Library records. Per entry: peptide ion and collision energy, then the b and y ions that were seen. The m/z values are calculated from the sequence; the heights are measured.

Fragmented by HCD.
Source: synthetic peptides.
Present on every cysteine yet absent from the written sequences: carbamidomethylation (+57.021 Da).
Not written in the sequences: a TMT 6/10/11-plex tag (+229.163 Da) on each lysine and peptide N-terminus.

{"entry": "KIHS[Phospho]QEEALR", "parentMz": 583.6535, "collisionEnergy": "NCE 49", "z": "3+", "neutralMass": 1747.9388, "x": [175.119,288.203,294.218,350.760,359.240,419.289,488.283,587.428,617.325,700.512,745.384], "height": [100,7,30,10,25,18,20,22,6,5,5], "assignment": ["y1","y2","b1^2","b2^2","y3","b3^2","y4","b1","y5","b2","y6"]}

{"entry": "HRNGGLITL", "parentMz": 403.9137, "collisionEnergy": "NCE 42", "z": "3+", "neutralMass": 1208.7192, "x": [132.102,233.150,262.169,319.190,347.701,367.229,376.212,432.754,489.296,523.330,637.373,694.395,751.416,864.500], "height": [52,23,7,5,16,14,100,28,5,4,2,2,26,16], "assignment": ["y1","y2","b2^2","b3^2","b4^2","b1","b5^2","b6^2","b7^2","b2","b3","b4","b5","b6"]}

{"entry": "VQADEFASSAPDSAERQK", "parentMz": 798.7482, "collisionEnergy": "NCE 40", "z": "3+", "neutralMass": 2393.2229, "x": [329.239,330.721,376.276,395.243,430.761,457.297,474.277,504.334,528.334,531.791,580.317,615.836,643.361,659.352,660.435,702.868,738.386,772.404,811.920,860.515,876.442,919.472,933.955,945.955,947.547,969.474,990.509,1009.984,1033.503,1062.574,1077.541,1159.627,1164.573,1230.664,1235.611,1317.696,1404.728,1447.690,1475.765,1622.834,1751.876], "height": [67,17,31,2,3,53,82,26,20,1,17,8,72,4,11,8,7,100,6,4,8,35,3,2,34,4,19,1,4,6,9,36,7,9,5,10,12,4,9,4,2], "assignment": ["b1","y3^2","y1","y4^2","y5^2","b2","y6^2","y2","b3","y7^2","y8^2","y9^2","b4","y10^2","y3","y11^2","y12^2","b5","y13^2","y5","y14^2","b6","y15^2","b16^2","y6","y16^2","b7","b17^2","y17^2","y7","b8","y8","b9","y9","b10","y10","y11","b12","y12","y13","y14"]}

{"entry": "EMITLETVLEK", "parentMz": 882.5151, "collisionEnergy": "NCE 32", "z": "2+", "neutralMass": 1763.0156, "x": [359.213,376.276,490.253,505.318,603.337,618.402,704.385,717.471,817.469,818.518,946.512,947.561,1047.559,1060.645,1146.628,1161.693,1259.712,1274.777,1388.754,1405.817], "height": [80,100,98,52,98,76,64,30,47,71,70,76,41,44,28,86,28,30,26,28], "assignment": ["b1","y1","b2","y2","b3","y3","b4","y4","b5","y5","b6","y6","b7","y7","b8","y8","b9","y9","b10","y10"]}

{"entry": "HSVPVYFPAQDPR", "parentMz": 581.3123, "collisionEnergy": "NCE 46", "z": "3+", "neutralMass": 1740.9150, "x": [175.119,184.118,227.634,272.172,277.168,325.695,367.229,454.261,553.330,586.294,650.382,683.347,749.451,830.416,993.479], "height": [31,2,2,100,3,1,17,35,37,2,4,8,7,1,1], "assignment": ["y1","b1^2","b2^2","y2","b3^2","b4^2","b1","b2","b3","y5","b4","y6","b5","y7","y8"]}

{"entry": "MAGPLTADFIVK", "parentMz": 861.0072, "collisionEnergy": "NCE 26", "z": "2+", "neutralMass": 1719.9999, "x": [361.211,376.276,432.248,475.344,489.269,735.497,986.518], "height": [100,100,100,50,50,100,100], "assignment": ["b1","y1","b2","y2","b3","y4","b8"]}

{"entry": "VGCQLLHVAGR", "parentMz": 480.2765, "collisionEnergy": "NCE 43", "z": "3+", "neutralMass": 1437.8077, "x": [175.119,232.140,270.156,303.178,326.698,329.239,386.260,402.246,447.269,519.292,539.305,546.291,652.389,674.349,765.473,787.433,893.532,900.517,1110.584], "height": [46,14,41,75,2,33,50,100,1,6,70,62,25,75,5,23,1,6,2], "assignment": ["y1","y2","y5^2","y3","y6^2","b1","b2","y4","y8^2","b7^2","y5","b3","y6","b4","y7","b5","y8","b6","y10"]}

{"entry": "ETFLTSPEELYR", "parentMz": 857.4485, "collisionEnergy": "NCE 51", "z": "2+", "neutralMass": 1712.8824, "x": [175.119,338.182,359.213,451.266,460.260,580.309,607.329,720.413,806.404,821.461,893.436,908.493], "height": [79,13,100,8,78,10,71,27,6,12,3,4], "assignment": ["y1","y2","b1","y3","b2","y4","b3","b4","y6","b5","y7","b6"]}

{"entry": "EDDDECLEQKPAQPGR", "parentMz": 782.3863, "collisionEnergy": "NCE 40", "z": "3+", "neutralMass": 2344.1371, "x": [175.119,232.140,313.174,329.193,359.213,457.252,474.240,528.289,555.833,589.267,625.342,704.294,821.433,833.336,878.946,982.600,993.367,1086.020,1106.451,1235.494,1239.701], "height": [90,8,14,73,35,13,65,12,14,47,100,55,8,35,8,10,30,9,11,19,8], "assignment": ["y1","y2","y6^2","y3","b1","y4","b2","y5","y8^2","b3","y6","b4","y12^2","b5","y13^2","y7","b6","b15^2","b7","b8","y9"]}

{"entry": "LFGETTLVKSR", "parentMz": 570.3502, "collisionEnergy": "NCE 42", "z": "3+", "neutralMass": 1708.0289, "x": [175.119,262.151,310.208,343.254,359.742,416.284,466.808,490.323,517.332,547.344,581.853,610.364,619.409,676.387,683.898,718.477,724.450,767.966,831.561,878.482,932.609,991.566,1033.657,1090.635,1162.699,1219.721,1366.789], "height": [91,27,8,100,13,15,11,41,41,44,4,24,15,58,70,21,7,21,12,28,12,11,14,6,4,14,8], "assignment": ["y1","y2","y3^2","b1","y4^2","y5^2","y6^2","b2","y7^2","b3","y8^2","y9^2","y3","b4","y10^2","y4","b9^2","b10^2","y5","b6","y6","b7","y7","b8","y8","y9","y10"]}

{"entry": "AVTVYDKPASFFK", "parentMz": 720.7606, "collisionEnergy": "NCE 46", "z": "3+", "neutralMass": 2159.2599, "x": [301.207,376.276,400.276,501.323,523.344,600.392,618.374,641.900,670.413,702.419,757.445,763.455,828.482,830.479,878.482,925.534], "height": [100,41,60,68,27,25,7,12,15,3,18,11,8,2,39,38], "assignment": ["b1","y1","b2","b3","y2","b4","b7^2","y7^2","y3","b9^2","y4","b5","y5","y10^2","b6","y6"]}